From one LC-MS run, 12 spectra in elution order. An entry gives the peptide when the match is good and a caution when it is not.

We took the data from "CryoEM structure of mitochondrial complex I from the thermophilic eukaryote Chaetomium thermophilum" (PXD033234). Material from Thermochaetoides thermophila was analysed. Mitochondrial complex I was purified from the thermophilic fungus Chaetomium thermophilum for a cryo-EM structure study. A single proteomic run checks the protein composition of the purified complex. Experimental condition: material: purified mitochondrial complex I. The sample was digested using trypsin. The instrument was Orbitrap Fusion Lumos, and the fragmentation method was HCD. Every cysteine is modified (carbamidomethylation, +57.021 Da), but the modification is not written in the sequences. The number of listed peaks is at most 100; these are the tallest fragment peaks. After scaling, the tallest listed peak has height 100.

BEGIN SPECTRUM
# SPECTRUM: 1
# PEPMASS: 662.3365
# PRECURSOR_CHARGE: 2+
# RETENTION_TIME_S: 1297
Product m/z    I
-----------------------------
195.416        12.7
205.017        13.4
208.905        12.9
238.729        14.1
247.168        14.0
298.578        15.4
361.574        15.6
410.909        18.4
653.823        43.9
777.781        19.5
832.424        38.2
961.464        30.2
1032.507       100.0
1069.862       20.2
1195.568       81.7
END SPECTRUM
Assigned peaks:
ion	m/z
y8	832.424
y9	961.464
y10	1032.507
y11	1195.568
precursor-NH3²⁺	653.823
Suggested sequence: KYAENNGASITR
Confidence: fairly confident, 90%
Runners-up: none in contention
Modified residues: none | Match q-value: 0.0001

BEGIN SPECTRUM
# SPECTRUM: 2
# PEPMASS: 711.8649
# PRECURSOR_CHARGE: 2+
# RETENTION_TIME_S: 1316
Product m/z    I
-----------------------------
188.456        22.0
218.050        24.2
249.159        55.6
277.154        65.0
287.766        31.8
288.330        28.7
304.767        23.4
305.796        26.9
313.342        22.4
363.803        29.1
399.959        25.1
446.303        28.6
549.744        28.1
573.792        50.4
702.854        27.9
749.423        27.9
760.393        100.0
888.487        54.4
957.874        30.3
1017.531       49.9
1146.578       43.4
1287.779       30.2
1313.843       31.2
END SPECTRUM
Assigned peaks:
ion	m/z
y7	760.393
y8	888.487
y9	1017.531
y10	1146.578
y10²⁺	573.792
b2	277.154
a2	249.159
precursor-H2O²⁺	702.854
Suggested sequence: YLEEKGAEEAKR
Confidence: fairly confident, 90%
Runners-up: none in contention
Modified residues: none | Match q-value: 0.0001

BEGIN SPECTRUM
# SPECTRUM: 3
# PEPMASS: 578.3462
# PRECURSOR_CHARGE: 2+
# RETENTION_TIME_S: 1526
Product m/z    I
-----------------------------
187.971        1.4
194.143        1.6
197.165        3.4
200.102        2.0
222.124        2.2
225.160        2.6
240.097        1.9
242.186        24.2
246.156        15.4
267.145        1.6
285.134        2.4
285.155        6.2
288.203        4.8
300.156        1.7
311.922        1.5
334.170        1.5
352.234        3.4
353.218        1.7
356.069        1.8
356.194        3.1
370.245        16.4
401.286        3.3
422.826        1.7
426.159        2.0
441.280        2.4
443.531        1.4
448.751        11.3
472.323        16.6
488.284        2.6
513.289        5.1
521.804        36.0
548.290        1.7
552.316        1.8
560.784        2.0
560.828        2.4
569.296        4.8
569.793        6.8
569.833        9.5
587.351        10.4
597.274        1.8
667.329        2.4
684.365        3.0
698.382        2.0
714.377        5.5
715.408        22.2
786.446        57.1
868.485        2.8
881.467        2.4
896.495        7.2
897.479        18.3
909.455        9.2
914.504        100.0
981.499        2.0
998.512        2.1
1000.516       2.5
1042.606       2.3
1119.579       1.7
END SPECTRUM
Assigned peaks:
ion	m/z
y2	288.203
y3	401.286
y4	472.323
y5	587.351
y6	715.408
y7	786.446
y8	914.504
y9	1042.606
y9²⁺	521.804
b2	242.186
b3	370.245
b4	441.280
b6	684.365
b8	868.485
y6-NH3	698.382
y8-H2O	896.495
y8-NH3	897.479
y8-H2O²⁺	448.751
y9-NH3²⁺	513.289
b2-NH3	225.160
b3-H2O	352.234
b3-NH3	353.218
b5-NH3	552.316
b6-NH3²⁺	334.170
precursor-NH3²⁺	569.833
internal QA	200.102
internal DAI	300.156
Suggested sequence: LKQAQDAIIR
Confidence: confident, 99%
Runners-up: none in contention
Modified residues: none | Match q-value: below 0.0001
Probable co-eluting peptide: HFRPELEAR/2 at m/z 577.81, with y2 246.156, b2 285.134, y4 488.284, b5 667.329, y6 714.377, b7 909.455

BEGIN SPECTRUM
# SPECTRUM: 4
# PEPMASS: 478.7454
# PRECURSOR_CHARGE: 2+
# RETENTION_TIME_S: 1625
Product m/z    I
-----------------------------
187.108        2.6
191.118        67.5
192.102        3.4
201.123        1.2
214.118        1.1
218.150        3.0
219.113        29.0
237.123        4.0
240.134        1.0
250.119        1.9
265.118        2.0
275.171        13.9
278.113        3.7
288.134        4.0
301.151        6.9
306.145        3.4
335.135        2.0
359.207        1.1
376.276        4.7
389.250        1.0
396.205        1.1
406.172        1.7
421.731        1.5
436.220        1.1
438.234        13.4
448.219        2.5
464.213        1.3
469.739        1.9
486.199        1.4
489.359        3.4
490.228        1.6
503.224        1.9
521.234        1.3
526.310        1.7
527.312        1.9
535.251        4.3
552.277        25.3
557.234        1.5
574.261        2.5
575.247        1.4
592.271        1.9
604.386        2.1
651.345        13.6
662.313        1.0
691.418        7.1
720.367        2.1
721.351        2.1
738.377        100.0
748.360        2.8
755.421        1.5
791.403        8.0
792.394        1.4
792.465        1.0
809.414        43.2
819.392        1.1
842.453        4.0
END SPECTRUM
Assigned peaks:
ion	m/z
y2	218.150
y3	275.171
y4	438.234
y5	552.277
y6	651.345
y7	738.377
y8	809.414
b2	219.113
b3	306.145
y2-NH3	201.123
y5-NH3	535.251
y7-H2O	720.367
y7-NH3	721.351
y8-H2O	791.403
y8-NH3	792.394
y8-H2O²⁺	396.205
b3-H2O	288.134
a2	191.118
precursor-H2O²⁺	469.739
internal SV	187.108
internal VN	214.118
internal NY-CO	250.119
internal NY	278.113
internal SVN	301.151
internal NYG	335.135
internal NYGA	406.172
internal SVNY	464.213
Suggested sequence: FASVNYGAK
Confidence: confident, 99%
Runners-up: none in contention
Modified residues: none | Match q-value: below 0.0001

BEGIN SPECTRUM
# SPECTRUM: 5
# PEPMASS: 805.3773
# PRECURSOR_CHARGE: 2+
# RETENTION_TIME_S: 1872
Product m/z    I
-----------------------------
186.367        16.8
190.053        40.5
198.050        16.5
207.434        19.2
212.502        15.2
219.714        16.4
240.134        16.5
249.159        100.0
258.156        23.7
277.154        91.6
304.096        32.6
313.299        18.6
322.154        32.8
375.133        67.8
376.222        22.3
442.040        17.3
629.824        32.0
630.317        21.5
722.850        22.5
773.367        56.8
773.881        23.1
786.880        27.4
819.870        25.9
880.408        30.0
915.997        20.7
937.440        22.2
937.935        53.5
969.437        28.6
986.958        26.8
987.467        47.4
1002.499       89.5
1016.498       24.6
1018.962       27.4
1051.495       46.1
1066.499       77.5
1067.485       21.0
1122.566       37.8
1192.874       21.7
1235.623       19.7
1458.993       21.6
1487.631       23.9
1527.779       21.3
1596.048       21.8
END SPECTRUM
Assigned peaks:
ion	m/z
y4	376.222
y11	1051.495
y13	1235.623
b1	190.053
b2	304.096
b3	375.133
Suggested sequence: [Acetyl]-M[Oxidation]NALANATSSSQAASK
Confidence: fairly confident, 90%
Runners-up: none in contention
Modified residues: acetylation on the N-terminus and oxidation on M1 | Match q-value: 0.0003

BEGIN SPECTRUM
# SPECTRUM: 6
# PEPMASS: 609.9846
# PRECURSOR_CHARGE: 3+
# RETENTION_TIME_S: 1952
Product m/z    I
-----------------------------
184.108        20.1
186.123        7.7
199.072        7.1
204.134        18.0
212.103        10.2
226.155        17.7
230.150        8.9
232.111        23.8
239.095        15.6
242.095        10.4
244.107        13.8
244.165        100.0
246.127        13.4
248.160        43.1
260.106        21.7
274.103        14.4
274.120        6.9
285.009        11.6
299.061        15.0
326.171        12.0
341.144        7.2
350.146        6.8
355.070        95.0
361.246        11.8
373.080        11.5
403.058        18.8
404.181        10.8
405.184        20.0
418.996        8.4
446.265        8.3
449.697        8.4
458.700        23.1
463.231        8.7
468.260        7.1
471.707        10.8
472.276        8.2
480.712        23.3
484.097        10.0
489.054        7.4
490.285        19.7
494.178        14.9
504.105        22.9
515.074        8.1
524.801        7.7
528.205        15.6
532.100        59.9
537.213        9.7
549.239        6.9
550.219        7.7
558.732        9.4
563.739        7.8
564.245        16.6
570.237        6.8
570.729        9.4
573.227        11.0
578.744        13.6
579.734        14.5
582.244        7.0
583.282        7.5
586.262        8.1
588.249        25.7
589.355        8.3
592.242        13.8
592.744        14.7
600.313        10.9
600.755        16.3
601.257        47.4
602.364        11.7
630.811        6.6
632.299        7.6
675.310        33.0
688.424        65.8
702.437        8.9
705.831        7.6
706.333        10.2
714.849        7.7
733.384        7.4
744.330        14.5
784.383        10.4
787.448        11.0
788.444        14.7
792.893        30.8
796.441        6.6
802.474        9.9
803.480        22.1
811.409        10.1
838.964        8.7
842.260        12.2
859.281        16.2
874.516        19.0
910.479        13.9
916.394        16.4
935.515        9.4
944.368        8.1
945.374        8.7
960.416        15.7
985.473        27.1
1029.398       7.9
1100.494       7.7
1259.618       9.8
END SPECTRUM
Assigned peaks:
ion	m/z
y2	244.165
y4	472.276
b2	244.107
b5	600.313
b7	811.409
b8	910.479
b11	1259.618
b14²⁺	792.893
y2-H2O	226.155
b4-NH3	468.260
b5-NH3	583.282
b14-NH3²⁺	784.383
Suggested sequence: WGIKDPNVPDHPIDPK
Confidence: fairly confident, 90%
Runners-up: none in contention
Modified residues: none | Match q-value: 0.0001

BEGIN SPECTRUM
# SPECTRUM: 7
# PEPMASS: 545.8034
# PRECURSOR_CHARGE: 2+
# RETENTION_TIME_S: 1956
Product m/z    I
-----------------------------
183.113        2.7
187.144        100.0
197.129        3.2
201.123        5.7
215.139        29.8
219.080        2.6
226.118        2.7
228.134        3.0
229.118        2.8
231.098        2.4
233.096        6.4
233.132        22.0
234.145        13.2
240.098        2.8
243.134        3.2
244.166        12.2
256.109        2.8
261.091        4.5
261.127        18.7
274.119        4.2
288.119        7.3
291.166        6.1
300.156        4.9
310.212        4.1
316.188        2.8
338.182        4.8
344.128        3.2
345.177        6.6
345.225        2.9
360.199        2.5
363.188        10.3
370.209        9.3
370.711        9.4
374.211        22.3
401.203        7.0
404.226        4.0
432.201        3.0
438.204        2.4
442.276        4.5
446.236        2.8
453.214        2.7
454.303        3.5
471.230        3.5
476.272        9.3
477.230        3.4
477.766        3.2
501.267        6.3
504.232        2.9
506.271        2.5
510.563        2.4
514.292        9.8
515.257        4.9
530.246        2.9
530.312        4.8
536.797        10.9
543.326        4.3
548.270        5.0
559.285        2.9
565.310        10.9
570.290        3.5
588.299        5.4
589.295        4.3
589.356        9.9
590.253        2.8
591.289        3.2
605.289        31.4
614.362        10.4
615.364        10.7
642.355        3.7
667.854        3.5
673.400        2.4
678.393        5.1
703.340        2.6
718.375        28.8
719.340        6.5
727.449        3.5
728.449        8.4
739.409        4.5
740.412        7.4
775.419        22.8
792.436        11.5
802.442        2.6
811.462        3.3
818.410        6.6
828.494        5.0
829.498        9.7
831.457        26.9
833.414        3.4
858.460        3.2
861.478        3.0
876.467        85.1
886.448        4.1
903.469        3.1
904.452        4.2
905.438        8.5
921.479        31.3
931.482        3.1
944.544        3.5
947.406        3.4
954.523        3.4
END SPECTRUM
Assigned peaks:
ion	m/z
y2	234.145
y3	363.188
y4	476.272
y5	589.356
y7	775.419
y8	876.467
b2	215.139
b3	316.188
y3-H2O	345.177
y8-H2O	858.460
b2-H2O	197.129
a2	187.144
precursor-H2O²⁺	536.797
internal TGE	288.119
internal GEI	300.156
internal LTGE	401.203
Suggested sequence: TLTGEIIESK
Confidence: confident, 99%
Runners-up: none in contention
Modified residues: none | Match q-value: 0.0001

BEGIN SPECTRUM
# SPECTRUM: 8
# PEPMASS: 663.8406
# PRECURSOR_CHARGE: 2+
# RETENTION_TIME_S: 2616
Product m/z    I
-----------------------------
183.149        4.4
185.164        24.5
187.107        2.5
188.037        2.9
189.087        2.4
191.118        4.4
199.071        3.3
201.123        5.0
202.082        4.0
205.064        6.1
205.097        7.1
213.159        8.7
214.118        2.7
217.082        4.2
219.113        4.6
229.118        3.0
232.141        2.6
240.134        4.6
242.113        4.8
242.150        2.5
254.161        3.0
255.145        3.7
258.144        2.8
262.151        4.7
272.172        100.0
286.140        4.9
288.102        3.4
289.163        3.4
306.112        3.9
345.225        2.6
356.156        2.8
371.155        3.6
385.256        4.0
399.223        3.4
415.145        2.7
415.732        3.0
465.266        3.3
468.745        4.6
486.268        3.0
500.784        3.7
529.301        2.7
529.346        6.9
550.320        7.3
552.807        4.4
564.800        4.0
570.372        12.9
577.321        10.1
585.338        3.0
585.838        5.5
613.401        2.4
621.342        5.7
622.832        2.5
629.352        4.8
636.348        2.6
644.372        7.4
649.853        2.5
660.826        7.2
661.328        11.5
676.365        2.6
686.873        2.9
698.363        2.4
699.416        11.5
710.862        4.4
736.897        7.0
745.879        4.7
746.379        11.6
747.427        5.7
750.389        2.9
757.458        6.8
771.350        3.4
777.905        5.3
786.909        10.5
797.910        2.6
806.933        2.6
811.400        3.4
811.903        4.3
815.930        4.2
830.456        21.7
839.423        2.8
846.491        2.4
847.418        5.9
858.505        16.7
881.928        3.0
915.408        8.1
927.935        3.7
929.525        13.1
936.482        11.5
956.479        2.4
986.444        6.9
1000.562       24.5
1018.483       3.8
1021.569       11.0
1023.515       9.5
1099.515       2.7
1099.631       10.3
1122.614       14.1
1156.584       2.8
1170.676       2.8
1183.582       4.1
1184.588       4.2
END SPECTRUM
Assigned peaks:
ion	m/z
y2	232.141
y3	345.225
y5	529.346
y6	644.372
y7	757.458
y8	858.505
y9	1021.569
y10	1122.614
b2	205.064
b3	306.112
y10-H2O²⁺	552.807
b3-CH4SO	242.113
b3-H2O	288.102
Suggested sequence: GM[Oxidation]TYTIDALLGR
Confidence: fairly confident, 90%
Runners-up: none in contention
Modified residues: oxidation on M2 | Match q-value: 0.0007

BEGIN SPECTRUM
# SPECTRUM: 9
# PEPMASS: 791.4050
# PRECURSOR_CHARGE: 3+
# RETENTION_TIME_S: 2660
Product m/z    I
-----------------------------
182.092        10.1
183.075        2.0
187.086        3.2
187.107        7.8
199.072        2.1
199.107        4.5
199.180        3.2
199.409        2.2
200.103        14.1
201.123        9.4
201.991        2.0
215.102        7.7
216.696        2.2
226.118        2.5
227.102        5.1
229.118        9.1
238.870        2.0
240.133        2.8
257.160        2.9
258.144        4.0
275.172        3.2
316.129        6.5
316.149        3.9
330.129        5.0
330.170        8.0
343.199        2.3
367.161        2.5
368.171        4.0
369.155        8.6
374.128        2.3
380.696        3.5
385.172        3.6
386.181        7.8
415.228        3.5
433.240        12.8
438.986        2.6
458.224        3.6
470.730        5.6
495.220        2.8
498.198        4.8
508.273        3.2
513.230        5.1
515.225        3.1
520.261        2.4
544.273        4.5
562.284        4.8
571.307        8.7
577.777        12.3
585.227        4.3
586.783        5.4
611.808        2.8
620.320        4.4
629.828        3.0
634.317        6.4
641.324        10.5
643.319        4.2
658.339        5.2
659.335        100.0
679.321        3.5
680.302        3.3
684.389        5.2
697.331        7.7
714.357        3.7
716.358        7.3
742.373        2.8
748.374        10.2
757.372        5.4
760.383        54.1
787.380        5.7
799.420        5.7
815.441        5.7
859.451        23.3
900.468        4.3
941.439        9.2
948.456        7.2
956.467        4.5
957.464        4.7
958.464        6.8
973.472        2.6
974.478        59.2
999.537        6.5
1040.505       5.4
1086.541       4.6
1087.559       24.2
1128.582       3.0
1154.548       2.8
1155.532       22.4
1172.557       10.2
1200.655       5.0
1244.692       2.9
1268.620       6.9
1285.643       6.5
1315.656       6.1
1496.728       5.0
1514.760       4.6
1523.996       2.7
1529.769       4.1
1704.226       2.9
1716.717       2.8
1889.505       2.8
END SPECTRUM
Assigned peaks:
ion	m/z
y2	275.172
y4	433.240
y5	562.284
y6	659.335
y6²⁺	330.170
y7	760.383
y7²⁺	380.696
y8	859.451
y9	974.478
y10	1087.559
y11	1200.655
y12²⁺	658.339
y14	1529.769
b2	200.103
b3	386.181
b4	515.225
b8	958.464
b10	1172.557
b10²⁺	586.783
b11	1285.643
b11²⁺	643.319
y2-H2O	257.160
y2-NH3	258.144
y4-H2O	415.228
y5-H2O	544.273
y6-H2O	641.324
y7-H2O	742.373
y9-H2O	956.467
b2-H2O	182.092
b2-NH3	183.075
b3-H2O	368.171
b3-NH3	369.155
b4-NH3	498.198
b5-NH3	585.227
b6-H2O	697.331
b8-NH3	941.439
b8-H2O²⁺	470.730
b9-NH3	1040.505
b9-H2O²⁺	520.261
b10-H2O	1154.548
b10-NH3	1155.532
b10-H2O²⁺	577.777
b11-NH3	1268.620
b11-H2O²⁺	634.317
b13-NH3	1496.728
b13-H2O²⁺	748.374
internal DV-CO	187.107
internal TP	199.107
internal SL	201.123
internal DV	215.102
internal PE	227.102
internal DL	229.118
internal WE	316.129
internal DVT	316.149
internal DVD	330.129
internal KDV	343.199
internal TPEG	385.172
internal KDVD	458.224
internal PEGTQ	513.230
y9-H2O isotope	957.464
Suggested sequence: QAWESLKDVDLLDVTPEGTQK
Confidence: confident, 99%
Runners-up: none in contention
Modified residues: none | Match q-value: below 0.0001

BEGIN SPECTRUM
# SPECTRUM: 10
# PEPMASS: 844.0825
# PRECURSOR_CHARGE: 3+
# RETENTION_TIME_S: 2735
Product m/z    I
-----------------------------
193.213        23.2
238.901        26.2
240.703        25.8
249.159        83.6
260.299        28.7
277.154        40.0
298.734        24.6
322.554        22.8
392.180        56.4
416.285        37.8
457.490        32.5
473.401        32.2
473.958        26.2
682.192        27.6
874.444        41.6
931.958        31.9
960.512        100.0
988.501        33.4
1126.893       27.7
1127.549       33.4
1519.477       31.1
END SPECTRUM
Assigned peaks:
ion	m/z
y4	416.285
y9	960.512
y16²⁺	874.444
y17²⁺	931.958
y18²⁺	988.501
y20²⁺	1127.549
b2	277.154
b3	392.180
a2	249.159
Suggested sequence: YLDYLDEQDSSKLPNAFDLGVK
Confidence: fairly confident, 90%
Runners-up: none in contention
Modified residues: none | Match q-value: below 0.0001

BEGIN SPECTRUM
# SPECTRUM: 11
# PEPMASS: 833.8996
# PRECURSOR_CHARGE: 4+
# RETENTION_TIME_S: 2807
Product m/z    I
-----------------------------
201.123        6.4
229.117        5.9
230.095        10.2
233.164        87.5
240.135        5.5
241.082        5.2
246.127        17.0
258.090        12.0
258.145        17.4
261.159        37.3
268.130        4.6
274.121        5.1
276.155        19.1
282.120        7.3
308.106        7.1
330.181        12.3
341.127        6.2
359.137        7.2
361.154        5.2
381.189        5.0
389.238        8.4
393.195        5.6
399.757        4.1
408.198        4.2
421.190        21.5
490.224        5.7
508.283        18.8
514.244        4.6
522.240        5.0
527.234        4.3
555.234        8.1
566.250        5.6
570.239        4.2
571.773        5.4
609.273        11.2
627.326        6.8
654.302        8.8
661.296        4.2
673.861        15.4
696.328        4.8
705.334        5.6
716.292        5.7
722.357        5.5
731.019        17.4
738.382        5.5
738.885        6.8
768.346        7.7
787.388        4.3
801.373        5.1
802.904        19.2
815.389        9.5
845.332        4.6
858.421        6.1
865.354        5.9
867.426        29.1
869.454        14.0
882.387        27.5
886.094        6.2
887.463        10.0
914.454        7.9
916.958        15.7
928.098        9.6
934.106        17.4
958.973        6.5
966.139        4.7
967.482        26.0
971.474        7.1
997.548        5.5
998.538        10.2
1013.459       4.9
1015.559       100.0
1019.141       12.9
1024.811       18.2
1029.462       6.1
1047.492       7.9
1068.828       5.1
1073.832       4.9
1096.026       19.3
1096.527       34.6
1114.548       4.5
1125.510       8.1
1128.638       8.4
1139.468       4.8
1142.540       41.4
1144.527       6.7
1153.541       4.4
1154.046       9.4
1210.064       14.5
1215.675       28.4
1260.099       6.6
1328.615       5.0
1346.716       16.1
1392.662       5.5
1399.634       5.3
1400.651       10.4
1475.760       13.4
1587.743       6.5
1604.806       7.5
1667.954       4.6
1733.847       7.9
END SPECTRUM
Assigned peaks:
ion	m/z
y2	276.155
y3	389.238
y8	1015.559
y8²⁺	508.283
y9	1128.638
y10	1215.675
y11	1346.716
y11²⁺	673.861
y12	1475.760
y12²⁺	738.382
y13	1604.806
y13²⁺	802.904
y14	1733.847
y14²⁺	867.426
y15²⁺	916.958
y16²⁺	967.482
y17²⁺	1047.492
y18²⁺	1096.026
y18³⁺	731.019
y20²⁺	1210.064
y25³⁺	971.474
y26³⁺	1024.811
y27³⁺	1073.832
b2	261.159
b3	421.190
b7	815.389
b7²⁺	408.198
b8	914.454
b10	1142.540
b10²⁺	571.773
b12	1399.634
y2-H2O	258.145
y8-H2O	997.548
y8-NH3	998.538
y14-H2O²⁺	858.421
y16-NH3²⁺	958.973
y19-NH3²⁺	1144.527
b10-NH3	1125.510
a2	233.164
a3	393.195
a7	787.388
a10	1114.548
internal IS	201.123
internal VE	229.117
internal PC-CO	230.095
internal CI-CO	246.127
internal PC	258.090
internal CI	274.121
internal SGH	282.120
internal FC	308.106
internal PCT-H2O	341.127
internal PCT	359.137
internal CIS	361.154
internal SGHV	381.189
internal PMRE	514.244
internal PMREL	627.326
internal PCTVEE	716.292
y12²⁺ isotope	738.885
y18²⁺ isotope	1096.527
Suggested sequence: LFCISGHVNNPCTVEEEMSIPMRELIEK
Confidence: confident, 99%
Runners-up: none in contention
Modified residues: only the fixed ones | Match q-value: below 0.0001

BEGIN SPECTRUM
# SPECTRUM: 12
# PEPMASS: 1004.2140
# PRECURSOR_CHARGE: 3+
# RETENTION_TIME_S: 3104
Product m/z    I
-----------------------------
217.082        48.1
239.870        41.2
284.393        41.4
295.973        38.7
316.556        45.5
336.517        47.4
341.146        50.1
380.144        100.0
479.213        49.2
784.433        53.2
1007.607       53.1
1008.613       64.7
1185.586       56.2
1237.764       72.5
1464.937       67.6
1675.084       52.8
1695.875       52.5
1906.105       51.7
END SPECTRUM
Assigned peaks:
ion	m/z
y7	784.433
y11	1237.764
y18²⁺	1007.607
b2	217.082
b3	380.144
b4	479.213
internal PEN	341.146
Suggested sequence: SEYVVCTSAPENPILILVIKPEVVNAR
Confidence: tentative, 60%
Runners-up: none in contention